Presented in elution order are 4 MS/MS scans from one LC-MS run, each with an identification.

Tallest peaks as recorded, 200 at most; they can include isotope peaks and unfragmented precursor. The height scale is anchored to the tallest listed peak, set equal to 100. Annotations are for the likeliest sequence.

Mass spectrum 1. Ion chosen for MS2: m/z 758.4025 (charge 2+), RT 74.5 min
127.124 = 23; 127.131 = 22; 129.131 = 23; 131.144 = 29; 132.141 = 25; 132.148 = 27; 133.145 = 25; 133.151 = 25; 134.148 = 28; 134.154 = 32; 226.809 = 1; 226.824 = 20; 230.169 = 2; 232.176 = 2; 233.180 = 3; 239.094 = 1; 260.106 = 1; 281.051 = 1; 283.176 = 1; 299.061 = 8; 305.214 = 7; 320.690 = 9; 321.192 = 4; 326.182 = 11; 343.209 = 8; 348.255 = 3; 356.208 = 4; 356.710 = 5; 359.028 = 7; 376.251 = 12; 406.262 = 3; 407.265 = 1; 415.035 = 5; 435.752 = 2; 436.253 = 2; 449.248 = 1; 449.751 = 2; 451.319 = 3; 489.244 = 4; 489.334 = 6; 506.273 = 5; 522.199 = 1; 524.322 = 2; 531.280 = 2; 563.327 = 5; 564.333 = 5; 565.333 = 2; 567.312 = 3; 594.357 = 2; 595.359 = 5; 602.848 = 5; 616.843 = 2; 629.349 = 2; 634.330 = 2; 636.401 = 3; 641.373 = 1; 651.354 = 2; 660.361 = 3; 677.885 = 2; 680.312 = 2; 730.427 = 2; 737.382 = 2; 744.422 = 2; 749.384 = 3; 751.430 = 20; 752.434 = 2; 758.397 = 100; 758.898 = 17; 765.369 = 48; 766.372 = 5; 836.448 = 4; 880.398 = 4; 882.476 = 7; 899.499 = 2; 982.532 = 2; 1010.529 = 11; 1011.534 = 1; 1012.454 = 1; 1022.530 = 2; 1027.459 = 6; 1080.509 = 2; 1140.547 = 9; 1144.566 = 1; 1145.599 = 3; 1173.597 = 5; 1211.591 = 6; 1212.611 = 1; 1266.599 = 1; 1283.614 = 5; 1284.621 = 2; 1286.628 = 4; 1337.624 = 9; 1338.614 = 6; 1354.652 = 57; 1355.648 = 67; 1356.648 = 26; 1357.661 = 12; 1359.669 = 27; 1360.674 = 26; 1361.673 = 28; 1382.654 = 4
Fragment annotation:
- 343.209: y3 +PAR
- 506.273: y4 +Y
- 634.330: y5 +Q
- 765.369: y6 +M
- 880.398: y7 +D
- 1027.459: y8 +F
- 1140.547: y9 +L
- 376.251: b1 +[TMTpro]-A
- 489.334: b2 +L
- 636.401: b3 +F
- 751.430: b4 +D
- 882.476: b5 +M
- 1010.529: b6 +Q
- 1173.597: b7 +Y
- 326.182: y3-NH3
- 489.244: y4-NH3
- 348.255: a1
- 982.532: a6
- 1145.599: a7
- 758.397: prec++
- 522.199: int FDMQ
- 305.214: intact tag
- 127.124: tag reporter
- 127.131: tag reporter
- 129.131: tag reporter
- 131.144: tag reporter
- 132.141: tag reporter
- 132.148: tag reporter
- 133.145: tag reporter
- 133.151: tag reporter
- 134.148: tag reporter
- 134.154: tag reporter
- 752.434: b4 isotope
- 758.898: prec++ isotope
- 766.372: y6 isotope
- 1011.534: b6 isotope
Peptide call: [TMTpro]-ALFDMQYPAR (secure, 99%)
Elemental formula: C63[13C]7H107N15[15N]2O18S; Share of listed intensity explained: 56%; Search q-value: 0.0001; Source protein: 4,5-DOPA dioxygenase extradiol (B9G79_13580, A0A1Z3NAQ5); Residues: 72-81

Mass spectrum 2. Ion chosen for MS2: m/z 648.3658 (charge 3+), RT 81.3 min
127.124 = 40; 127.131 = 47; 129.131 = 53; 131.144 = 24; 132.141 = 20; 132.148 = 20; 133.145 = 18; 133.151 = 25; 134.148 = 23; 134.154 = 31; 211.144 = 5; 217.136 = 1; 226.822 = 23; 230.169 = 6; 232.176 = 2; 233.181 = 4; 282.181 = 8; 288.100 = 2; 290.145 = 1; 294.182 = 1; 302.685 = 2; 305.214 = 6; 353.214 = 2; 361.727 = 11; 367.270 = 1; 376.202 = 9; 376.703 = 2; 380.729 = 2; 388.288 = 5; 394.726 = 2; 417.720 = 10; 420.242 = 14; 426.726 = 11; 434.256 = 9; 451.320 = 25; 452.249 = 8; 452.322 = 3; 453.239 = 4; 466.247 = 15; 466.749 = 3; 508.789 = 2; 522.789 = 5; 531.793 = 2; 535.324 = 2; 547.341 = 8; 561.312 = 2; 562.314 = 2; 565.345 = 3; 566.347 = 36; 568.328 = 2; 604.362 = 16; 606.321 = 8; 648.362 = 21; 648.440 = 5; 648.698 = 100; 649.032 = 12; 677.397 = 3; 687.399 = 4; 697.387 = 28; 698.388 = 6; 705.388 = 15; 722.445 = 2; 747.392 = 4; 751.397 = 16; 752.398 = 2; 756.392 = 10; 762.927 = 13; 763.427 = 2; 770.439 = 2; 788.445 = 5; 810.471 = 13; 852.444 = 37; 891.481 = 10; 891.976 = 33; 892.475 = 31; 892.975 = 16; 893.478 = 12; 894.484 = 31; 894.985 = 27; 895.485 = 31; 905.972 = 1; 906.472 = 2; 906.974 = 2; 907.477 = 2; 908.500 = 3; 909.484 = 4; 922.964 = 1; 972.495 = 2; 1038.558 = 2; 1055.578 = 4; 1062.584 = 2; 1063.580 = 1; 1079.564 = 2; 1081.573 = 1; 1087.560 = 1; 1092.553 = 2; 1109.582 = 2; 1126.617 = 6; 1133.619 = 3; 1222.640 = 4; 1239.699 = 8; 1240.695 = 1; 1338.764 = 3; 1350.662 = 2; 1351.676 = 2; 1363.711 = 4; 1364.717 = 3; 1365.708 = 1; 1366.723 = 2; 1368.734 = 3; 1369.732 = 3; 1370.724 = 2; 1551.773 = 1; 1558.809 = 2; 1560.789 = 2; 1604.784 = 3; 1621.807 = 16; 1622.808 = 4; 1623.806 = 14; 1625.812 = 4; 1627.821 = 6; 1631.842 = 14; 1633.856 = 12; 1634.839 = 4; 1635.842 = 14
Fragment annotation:
- 451.320: y1 +K[TMTpro]
- 566.347: y2 +D
- 697.387: y3 +M
- 810.471: y4 +L
- 434.256: b1 +[TMTpro]-E
- 547.341: b2 +I
- 604.362: b3 +G
- 751.397: b4 +M[Oxidation]
- 852.444: b5 +T
- 1062.584: b7 +PL
- 1133.619: b8 +A
- 687.399: b4-CH4SO
- 788.445: b5-CH4SO
- 648.362: prec+++
- 282.181: int PLA
- 305.214: intact tag
- 127.124: tag reporter
- 127.131: tag reporter
- 129.131: tag reporter
- 131.144: tag reporter
- 132.141: tag reporter
- 132.148: tag reporter
- 133.145: tag reporter
- 133.151: tag reporter
- 134.148: tag reporter
- 134.154: tag reporter
- 452.322: y1 isotope
- 698.388: y3 isotope
- 752.398: b4 isotope
- 1063.580: b7 isotope
Peptide call: [TMTpro]-EIGM[Oxidation]TPLALMDK[TMTpro] (secure, 99%)
Elemental formula: C73[13C]14H149N15[15N]4O25S2; Share of listed intensity explained: 44%; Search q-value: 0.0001; Source protein: Translation initiation factor IF-2 (infB, Q6MMS6); Residues: 12-23

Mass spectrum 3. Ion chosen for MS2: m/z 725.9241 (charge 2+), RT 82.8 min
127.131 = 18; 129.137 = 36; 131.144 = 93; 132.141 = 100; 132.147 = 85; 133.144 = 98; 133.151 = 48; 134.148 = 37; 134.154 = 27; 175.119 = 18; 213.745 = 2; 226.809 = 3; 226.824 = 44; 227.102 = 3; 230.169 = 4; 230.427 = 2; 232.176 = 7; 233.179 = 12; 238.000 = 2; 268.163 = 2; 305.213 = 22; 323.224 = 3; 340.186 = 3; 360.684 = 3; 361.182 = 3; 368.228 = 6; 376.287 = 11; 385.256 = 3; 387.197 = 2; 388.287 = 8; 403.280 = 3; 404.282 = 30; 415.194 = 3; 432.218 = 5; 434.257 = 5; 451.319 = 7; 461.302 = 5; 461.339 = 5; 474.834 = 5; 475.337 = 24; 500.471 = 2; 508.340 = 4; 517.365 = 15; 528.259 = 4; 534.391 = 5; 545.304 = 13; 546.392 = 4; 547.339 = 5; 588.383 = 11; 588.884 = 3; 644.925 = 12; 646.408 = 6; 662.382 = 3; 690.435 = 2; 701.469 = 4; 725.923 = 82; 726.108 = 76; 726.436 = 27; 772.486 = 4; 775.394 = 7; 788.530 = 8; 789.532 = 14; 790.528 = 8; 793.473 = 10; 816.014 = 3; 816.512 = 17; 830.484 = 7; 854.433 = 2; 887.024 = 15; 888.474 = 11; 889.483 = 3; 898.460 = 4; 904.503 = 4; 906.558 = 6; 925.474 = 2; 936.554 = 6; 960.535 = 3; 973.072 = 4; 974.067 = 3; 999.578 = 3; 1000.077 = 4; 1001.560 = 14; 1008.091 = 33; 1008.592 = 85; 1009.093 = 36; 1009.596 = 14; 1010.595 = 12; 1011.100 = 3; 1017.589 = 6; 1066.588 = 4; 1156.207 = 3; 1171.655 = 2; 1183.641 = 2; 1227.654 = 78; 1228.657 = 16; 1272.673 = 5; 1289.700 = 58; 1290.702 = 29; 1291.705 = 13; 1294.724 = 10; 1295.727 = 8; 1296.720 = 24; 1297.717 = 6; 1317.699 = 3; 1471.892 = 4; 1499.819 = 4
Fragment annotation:
- 175.119: y1 +R
- 385.256: y3 +PL
- 904.503: y7
- 1017.589: y8 +I
- 434.257: b1 +[TMTpro]-E
- 547.339: b2 +I
- 646.408: b3 +V
- 793.473: b4 +F
- 906.558: b5 +I
- 1066.588: b6 +C[Carbamidomethyl]
- 368.228: y3-NH3
- 528.259: y4-NH3
- 725.923: prec++
- 305.213: intact tag
- 127.131: tag reporter
- 129.137: tag reporter
- 131.144: tag reporter
- 132.141: tag reporter
- 132.147: tag reporter
- 133.144: tag reporter
- 133.151: tag reporter
- 134.148: tag reporter
- 134.154: tag reporter
Peptide call: [TMTpro]-EIVFIC[Carbamidomethyl]PLR (probable, 90%)
Elemental formula: C61[13C]7H112N14[15N]2O16S; Share of listed intensity explained: 43%; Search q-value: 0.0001; Source protein: Hypoxanthine phosphoribosyltransferase (hprT, Q6MRG3); Residues: 36-44
Likely co-fragmented peptide: [TMTpro]-VLK[TMTpro]PELLTEIAGER/3 at m/z 726.11, with y3 361.182, y4 432.218, b2 517.365, y5 545.304, y7 775.394, y8 888.474, y9 1001.560, y11 1227.654

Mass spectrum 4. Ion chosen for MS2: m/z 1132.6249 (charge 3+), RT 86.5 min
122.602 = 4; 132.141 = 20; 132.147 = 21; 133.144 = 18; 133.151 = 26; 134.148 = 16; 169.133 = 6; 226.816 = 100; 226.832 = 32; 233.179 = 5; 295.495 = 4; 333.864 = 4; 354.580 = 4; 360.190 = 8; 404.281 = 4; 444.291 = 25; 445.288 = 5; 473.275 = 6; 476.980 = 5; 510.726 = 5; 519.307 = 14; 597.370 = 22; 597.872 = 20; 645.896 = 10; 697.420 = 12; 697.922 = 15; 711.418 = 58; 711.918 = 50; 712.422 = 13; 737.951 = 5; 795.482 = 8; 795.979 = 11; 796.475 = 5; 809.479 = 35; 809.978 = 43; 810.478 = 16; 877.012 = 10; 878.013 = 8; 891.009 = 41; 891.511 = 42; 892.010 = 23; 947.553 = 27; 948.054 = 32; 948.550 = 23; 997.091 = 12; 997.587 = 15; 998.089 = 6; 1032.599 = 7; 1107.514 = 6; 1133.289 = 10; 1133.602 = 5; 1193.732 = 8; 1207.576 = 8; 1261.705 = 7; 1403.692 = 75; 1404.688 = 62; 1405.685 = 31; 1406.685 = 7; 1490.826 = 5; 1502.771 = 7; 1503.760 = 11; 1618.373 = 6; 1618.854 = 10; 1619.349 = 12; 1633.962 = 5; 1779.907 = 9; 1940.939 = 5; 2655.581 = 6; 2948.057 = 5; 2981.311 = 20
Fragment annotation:
- 444.291: y4
- 1207.576: y11
- 1403.692: y13 +PV
- 1502.771: y14 +V
- 404.281: b1 +[TMTpro]-V
- 519.307: b2 +D
- 1193.732: b5 +LK[TMTpro]E
- 597.370: b5++
- 645.896: b6++ +P
- 711.418: b7++ +M
- 809.479: b9++ +PV
- 891.009: b10++ +Y
- 947.553: b11++ +L
- 997.091: b12++ +V
- 360.190: int PVY
- 473.275: int PVYL
- 132.141: tag reporter
- 132.147: tag reporter
- 133.144: tag reporter
- 133.151: tag reporter
- 134.148: tag reporter
- 597.872: b5++ isotope
- 711.918: b7++ isotope
- 712.422: b7++ 2nd isotope
- 809.978: b9++ isotope
- 810.478: b9++ 2nd isotope
- 891.511: b10++ isotope
- 892.010: b10++ 2nd isotope
- 948.054: b11++ isotope
- 948.550: b11++ 2nd isotope
- 997.587: b12++ isotope
- 998.089: b12++ 2nd isotope
- 1404.688: y13 isotope
- 1405.685: y13 2nd isotope
- 1406.685: y13 3rd isotope
Peptide call: [TMTpro]-VDLK[TMTpro]EPMPVYLVPVTSQMNSDGVIR (probable, 90%)
Elemental formula: C139[13C]14H253N33[15N]4O44S2; Share of listed intensity explained: 69%; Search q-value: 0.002; Source protein: Putative peptidoglycan-binding protein (Bd1358, Q6MNA2); Residues: 481-505

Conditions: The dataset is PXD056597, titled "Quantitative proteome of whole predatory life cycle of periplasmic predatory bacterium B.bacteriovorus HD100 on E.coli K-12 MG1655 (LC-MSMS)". Material from Bdellovibrio bacteriovorus HD100 was analysed. The sample: strain: HD100 and K-12 MG1655; material: cell pellet; genotype: wild type; medium: Ca/HEPES buffer. Proteins were proteolysed with trypsin. Spectrometer: Orbitrap Fusion Lumos.